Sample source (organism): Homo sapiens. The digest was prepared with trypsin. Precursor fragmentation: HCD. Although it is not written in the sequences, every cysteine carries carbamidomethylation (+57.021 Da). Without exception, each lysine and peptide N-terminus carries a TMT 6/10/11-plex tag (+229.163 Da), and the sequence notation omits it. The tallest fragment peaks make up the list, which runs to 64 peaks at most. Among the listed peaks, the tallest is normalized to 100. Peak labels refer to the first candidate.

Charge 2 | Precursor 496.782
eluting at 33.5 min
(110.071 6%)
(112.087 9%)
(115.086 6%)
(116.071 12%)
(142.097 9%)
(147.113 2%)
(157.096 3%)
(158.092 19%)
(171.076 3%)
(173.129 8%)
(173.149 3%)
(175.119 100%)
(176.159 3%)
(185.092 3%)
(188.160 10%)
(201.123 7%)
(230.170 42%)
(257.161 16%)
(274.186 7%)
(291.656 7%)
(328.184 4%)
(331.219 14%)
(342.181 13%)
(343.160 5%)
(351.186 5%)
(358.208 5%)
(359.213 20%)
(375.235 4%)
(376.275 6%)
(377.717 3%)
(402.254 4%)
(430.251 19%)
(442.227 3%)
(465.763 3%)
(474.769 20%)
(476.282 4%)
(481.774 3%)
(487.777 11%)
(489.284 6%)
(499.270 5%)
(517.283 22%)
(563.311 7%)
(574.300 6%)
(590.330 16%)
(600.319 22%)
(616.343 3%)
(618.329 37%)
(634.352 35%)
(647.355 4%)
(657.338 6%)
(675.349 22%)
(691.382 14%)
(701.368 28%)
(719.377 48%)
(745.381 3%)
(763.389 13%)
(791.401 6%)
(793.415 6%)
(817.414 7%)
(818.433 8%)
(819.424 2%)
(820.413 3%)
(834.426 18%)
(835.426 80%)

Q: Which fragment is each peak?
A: 112.09 = immonium R-NH3, 158.09 = y1-NH3, 173.13 = internal-TV-CO, 175.12 = y1, 201.12 = internal-TV, 230.17 = whole tag, 257.16 = y2-NH3, 274.19 = y2, 331.22 = a1, 358.21 = y3-NH3, 359.21 = b1, 375.24 = y3, 402.25 = a2, 430.25 = b2, 476.28 = y4, 487.78 = p-H2O^2, 489.28 = a3, 499.27 = b3-H2O, 517.28 = b3, 563.31 = y5, 590.33 = a4, 600.32 = b4-H2O, 616.34 = y6-H2O, 618.33 = b4, 634.35 = y6, 691.38 = a5, 701.37 = b5-H2O, 719.38 = b5

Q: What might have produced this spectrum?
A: EASTTVR
Estimated probability: 0.99

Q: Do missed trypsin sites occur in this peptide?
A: Missed cleavages: none.

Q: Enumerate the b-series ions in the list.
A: b1, b2, b3, b4 and b5.

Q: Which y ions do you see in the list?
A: y1, y2, y3, y4, y5 and y6.

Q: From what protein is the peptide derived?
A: BOS complex subunit NOMO1 (NOMO1, Q15155), residues 194 to 200; it is shared, with other genes numbering 2.